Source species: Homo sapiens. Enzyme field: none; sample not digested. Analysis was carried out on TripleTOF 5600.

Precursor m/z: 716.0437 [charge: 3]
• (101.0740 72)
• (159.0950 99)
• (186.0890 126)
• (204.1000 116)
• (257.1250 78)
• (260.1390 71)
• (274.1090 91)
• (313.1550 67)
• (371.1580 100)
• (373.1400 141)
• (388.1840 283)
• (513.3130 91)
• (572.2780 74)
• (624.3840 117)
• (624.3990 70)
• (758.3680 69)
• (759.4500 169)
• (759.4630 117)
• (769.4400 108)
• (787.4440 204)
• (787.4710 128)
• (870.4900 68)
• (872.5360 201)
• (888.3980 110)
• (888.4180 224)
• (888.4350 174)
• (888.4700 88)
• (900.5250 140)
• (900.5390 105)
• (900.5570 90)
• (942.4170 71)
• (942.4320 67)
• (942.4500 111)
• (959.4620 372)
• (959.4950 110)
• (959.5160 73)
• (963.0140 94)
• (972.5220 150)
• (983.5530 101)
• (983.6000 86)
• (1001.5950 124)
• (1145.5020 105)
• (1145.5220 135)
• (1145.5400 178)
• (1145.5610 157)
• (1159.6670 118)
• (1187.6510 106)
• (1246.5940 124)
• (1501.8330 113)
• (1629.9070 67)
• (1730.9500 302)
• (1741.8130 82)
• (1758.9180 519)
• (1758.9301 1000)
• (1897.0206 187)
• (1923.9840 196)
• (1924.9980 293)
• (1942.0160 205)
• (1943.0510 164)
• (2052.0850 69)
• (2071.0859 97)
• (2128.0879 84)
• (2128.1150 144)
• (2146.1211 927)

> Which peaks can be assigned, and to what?
ion	m/z
Imm-Q	101.07
y2-H2O	186.09
y2	204.10
y3-NH3	274.11
PSQ internal	313.16
y4-NH3	371.16
y4	388.18
b5	624.38
a6	759.45
b6-H2O	769.44
b6	787.44
a7	872.54
y8	888.42
b7	900.53
y9-NH3	942.43
y9	959.46
y16-H2O(2+)	959.50
b16-H2O(2+)	963.01
b8-H2O	983.55
b8	1001.60
y10	1145.54
a9	1159.67
b9	1187.65
y11	1246.59
b12	1501.83
b13	1629.91
a14	1730.95
b14	1758.93
b16-H2O	1925.00
b16	1943.05
b17	2071.09
precursor	2146.12

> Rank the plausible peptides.
LPREKYLTWASRQEPSQG
Probability: 0.99

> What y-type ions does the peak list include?
y2, y4, y8, y9, y10 and y11.

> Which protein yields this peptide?
Immunoglobulin alpha-2 heavy chain (P0DOX2), residues 373 to 390 (other genes whose proteins hold it: 2).

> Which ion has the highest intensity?
The ion b14 accounts for m/z 1758.9301: the first 14 residues (LPREKYLTWASRQE), charge 1+.